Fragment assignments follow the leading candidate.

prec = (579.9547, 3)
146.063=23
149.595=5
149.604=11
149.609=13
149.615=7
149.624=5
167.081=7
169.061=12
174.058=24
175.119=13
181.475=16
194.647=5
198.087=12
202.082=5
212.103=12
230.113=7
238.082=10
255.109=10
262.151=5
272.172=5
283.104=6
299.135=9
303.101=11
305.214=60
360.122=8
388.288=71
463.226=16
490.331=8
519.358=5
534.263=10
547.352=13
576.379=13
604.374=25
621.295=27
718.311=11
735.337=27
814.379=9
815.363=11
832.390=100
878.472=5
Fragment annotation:
175.119 → y1
262.151 → y2
463.226 → y4
534.263 → y5
621.295 → y6
735.337 → y7
832.390 → y8
174.058 → b1
303.101 → b2
360.122 → b3
718.311 → y7-NH3
814.379 → y8-H2O
815.363 → y8-NH3
146.063 → a1
202.082 → NS internal
212.103 → PN internal
299.135 → PNS internal
490.331 → GK(tmtpro) internal
547.352 → GGK(tmtpro) internal
604.374 → GGGK(tmtpro) internal
305.214 → cleaved tag
Rank 1: (ac)-MEGGGK(tmtpro)PNSASNSR
Probability: 99%
Modified residues: acetylation on the N-terminus and a TMTpro tag on K6; Formula: C63[13C]7H117N21[15N]2O26S; Matched intensity: 65%; Backbone bonds with an ion: 10 of 13; Organism: Mus musculus; Observed mass: 1736.842 Da

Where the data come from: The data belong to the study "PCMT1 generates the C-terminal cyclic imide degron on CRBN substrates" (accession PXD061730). The study's record names Homo sapiens and Mus musculus. Sample details: run type: fraction series; material: hippocampus; tmt channels: wild type and Crbn knockout mice (4 each); fraction: 14. For digestion, trypsin was used. MS2 spectra: HCD, acquired on Orbitrap Eclipse.